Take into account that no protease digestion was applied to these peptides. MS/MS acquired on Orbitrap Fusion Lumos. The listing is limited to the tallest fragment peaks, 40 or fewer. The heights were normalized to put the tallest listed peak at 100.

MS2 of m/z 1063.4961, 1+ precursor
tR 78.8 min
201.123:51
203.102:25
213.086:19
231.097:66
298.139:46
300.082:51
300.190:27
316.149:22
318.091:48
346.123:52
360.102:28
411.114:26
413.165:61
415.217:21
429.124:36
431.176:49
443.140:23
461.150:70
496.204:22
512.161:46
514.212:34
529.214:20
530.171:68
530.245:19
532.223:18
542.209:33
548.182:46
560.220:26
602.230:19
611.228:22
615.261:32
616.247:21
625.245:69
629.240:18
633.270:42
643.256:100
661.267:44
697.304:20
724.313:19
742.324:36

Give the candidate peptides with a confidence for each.
TEDDSLVVW
Estimated probability: 99%

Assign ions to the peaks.
- 203.102: a2
- 231.097: b2
- 298.139: int(DSL-H2O)
- 300.082: int(DDS-H2O)
- 300.190: int(SLV)
- 316.149: int(DSL)
- 318.091: int(DDS)
- 346.123: b3
- 360.102: int(EDD)
- 415.217: int(DSLV)
- 431.176: int(DDSL)
- 443.140: b4-H2O
- 461.150: b4
- 530.171: b5-H2O
- 548.182: b5
- 633.270: a6
- 643.256: b6-H2O
- 661.267: b6
- 742.324: b7-H2O

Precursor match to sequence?
The error is +1.8 ppm relative to the theoretical m/z of 1063.4942.

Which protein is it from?
Serine/threonine-protein kinase Nek9 (NEK9, Q8TD19), residues 72 to 80.